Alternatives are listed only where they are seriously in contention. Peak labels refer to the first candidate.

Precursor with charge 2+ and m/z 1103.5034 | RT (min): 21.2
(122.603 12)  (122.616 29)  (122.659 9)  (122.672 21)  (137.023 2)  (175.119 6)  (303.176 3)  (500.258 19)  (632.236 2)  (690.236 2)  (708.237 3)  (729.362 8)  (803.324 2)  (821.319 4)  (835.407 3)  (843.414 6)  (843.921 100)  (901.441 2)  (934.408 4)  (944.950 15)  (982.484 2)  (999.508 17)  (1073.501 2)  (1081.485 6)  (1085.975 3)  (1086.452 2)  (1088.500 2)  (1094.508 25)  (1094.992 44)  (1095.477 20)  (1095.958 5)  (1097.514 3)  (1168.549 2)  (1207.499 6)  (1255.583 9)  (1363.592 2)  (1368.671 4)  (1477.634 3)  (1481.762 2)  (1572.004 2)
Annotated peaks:
175.119,y1
303.176,y3
500.258,y5-18
690.236,b7-18
708.237,b7
729.362,y7
821.319,b8
835.407,y16-17^2
843.414,y8
843.921,y16^2
901.441,y17^2
934.408,b9
944.950,y18^2
982.484,y9-17
999.508,y9
1094.508,precursor-18^2
1094.992,precursor-17^2
1097.514,y10-17
1168.549,y11-17
1207.499,b12
1255.583,y12-17
1363.592,b13
1368.671,y13-17
1477.634,b14
1481.762,y14-17
Likeliest peptide: MGESDGMLISADRNPNTNGAR - almost certain, 99%
Modified residues: none
Elemental formula: C86H144N30O34S2
Matched intensity: 71%
Order taken from the database: M1-E3, G6-M7, S10-D12, P15-N18, G19-A20

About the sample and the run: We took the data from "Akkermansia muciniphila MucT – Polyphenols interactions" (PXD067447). Source organism: Akkermansia muciniphila ATCC BAA-835. Sample conditions: strain: MucT (ATCC BAA-835); material: cells; medium: basal medium; treatment: vehicle control; time: 21 h. Proteolysis: trypsin. Mass spectrometer: Orbitrap Exploris 480. Fragmentation method: HCD.